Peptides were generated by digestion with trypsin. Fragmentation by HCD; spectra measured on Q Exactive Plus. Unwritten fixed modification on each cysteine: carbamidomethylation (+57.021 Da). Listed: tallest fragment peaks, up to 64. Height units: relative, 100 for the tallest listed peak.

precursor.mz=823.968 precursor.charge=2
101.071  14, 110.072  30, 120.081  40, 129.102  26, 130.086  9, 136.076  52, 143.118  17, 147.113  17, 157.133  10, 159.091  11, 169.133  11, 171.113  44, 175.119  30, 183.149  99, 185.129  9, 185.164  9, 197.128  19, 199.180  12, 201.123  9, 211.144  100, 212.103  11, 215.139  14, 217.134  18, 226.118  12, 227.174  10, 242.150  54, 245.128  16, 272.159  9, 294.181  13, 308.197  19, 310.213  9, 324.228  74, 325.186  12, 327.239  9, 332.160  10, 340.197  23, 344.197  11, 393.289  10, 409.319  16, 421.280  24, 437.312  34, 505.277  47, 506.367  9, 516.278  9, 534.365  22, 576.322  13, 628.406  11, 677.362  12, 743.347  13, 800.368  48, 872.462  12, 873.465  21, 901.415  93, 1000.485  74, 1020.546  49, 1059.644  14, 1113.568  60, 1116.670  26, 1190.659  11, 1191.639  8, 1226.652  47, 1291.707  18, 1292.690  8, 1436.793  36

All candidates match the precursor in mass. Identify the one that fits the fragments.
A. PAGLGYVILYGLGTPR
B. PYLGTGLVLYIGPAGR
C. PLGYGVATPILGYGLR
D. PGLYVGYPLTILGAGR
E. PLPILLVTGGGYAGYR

Select E (PLPILLVTGGGYAGYR). For the b and y ions, the match counts are 2 for A, 2 for B, 3 for C, 1 for D and 12 for E.

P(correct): 0.99
Assignments: 175.12 is y1, 743.35 is y7, 800.37 is y8, 901.42 is y9, 1000.49 is y10, 1113.57 is y11, 1226.65 is y12, 1436.79 is y14, 211.14 is b2, 308.20 is b3, 421.28 is b4, 534.37 is b5, 183.15 is a2, 506.37 is a5, 199.18 is internal IL-CO, 201.12 is internal VT, 227.17 is internal IL, 324.23 is internal LPI, 437.31 is internal LPIL, 136.08 is Imm-Y